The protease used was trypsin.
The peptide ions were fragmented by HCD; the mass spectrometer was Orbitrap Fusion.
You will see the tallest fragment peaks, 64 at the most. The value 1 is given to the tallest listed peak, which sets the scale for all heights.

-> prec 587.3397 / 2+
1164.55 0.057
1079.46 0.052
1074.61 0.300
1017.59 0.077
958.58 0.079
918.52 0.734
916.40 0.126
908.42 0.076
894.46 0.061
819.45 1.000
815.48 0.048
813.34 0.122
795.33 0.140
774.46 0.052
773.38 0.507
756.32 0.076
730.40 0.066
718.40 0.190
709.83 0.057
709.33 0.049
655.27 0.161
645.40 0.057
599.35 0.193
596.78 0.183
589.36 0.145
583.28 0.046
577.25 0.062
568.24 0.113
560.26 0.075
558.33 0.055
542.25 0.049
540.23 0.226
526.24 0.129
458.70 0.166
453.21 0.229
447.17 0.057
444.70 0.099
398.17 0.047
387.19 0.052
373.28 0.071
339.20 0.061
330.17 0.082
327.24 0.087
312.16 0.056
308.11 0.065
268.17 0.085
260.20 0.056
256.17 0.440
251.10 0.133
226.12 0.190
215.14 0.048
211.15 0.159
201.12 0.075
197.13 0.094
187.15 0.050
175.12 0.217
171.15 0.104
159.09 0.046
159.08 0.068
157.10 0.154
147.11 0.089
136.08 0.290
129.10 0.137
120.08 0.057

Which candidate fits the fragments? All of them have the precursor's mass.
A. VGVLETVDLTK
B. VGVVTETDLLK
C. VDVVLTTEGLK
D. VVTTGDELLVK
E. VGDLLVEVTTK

B

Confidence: 0.99
Annotated peaks: a2 at 129.10; y1 at 147.11; b2 at 157.10; b3 at 256.17; y2 at 260.20; int(VTE-18) at 312.16; int(VTE) at 330.17; y3 at 373.28; int(TETD) at 447.17; y5 at 589.36; y6 at 718.40; y7 at 819.45; y8 at 918.52; y9 at 1017.59; y10 at 1074.61